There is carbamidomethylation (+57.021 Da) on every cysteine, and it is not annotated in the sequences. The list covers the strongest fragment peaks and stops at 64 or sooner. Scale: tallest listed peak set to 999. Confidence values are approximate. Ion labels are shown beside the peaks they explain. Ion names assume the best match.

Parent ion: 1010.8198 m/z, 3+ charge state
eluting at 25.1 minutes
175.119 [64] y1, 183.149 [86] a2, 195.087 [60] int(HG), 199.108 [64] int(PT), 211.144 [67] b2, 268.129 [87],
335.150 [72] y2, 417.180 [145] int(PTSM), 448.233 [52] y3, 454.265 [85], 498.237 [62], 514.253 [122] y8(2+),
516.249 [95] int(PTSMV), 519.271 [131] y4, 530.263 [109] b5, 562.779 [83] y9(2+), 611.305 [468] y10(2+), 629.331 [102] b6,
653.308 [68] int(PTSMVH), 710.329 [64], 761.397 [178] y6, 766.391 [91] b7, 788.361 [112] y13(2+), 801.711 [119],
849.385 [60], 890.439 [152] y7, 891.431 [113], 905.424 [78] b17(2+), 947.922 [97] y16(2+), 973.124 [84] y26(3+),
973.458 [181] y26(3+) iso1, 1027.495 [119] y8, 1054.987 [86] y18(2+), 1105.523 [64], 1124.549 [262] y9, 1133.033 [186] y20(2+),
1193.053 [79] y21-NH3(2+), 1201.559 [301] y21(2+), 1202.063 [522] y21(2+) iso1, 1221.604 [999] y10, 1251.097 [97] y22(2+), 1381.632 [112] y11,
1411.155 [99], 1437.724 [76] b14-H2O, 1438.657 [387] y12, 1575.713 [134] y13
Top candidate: IPTSMVHGVTLSTMHGCPPHEIEAICR
Est. probability: 99%
Modifications: only the fixed ones
Theoretical neutral mass: 3029.4344 Da
Explained intensity: 89%
Backbone bonds with an ion: 19 of 26
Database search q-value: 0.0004
From protein: Putative oxidoreductase YgfK (ygfK, Q8XD75)
Order not fixed by the main ion series: T3-M5, G8-V9, T10-L11, S12-M14, I22-E23

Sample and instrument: Sample: Escherichia coli. Recorded for this sample: run type: fraction series; strain: K12; material: affinity pull-down eluate from cell lysate; genotype: SPA-tagged nusG; treatment: anti-FLAG pull-down, bait NusG; extract: sulfo-SDA crosslinked tryptic peptides, peptide size exclusion fraction; fraction: SEC fraction 06. Digested with trypsin. Instrument | Orbitrap Fusion Lumos.